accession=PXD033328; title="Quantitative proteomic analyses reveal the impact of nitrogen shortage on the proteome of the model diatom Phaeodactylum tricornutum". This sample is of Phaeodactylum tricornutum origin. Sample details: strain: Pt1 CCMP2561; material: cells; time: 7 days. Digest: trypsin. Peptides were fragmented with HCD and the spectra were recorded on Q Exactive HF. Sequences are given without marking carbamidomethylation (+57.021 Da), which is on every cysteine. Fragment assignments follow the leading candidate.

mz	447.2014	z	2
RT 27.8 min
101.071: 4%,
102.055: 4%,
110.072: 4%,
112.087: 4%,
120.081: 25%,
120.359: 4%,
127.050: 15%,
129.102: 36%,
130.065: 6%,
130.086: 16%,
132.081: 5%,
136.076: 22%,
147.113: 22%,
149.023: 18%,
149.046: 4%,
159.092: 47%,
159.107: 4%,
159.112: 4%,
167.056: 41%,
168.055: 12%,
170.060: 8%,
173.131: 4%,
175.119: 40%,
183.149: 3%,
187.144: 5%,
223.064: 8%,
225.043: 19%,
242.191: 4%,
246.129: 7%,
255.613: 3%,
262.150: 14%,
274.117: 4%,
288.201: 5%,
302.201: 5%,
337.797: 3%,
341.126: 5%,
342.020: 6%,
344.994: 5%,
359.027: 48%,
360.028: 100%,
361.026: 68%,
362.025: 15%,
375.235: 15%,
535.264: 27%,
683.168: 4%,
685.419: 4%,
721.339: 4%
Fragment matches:
y1	175.12
y2	262.15
y3	375.24
y4	535.26
y5	721.34
b3-H2O	341.13
imm. R-NH3	112.09
imm. W	159.09
Proposed peptide: GDWCISR (confidence 0.98)
Chemical formula: C37H56N12O12S; Mass error: +2.4 ppm; Matched intensity: 21%; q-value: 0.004; Protein's organism: Phaeodactylum tricornutum; Precursor neutral mass: 892.388 Da; Residues the ladder does not order: G1-D2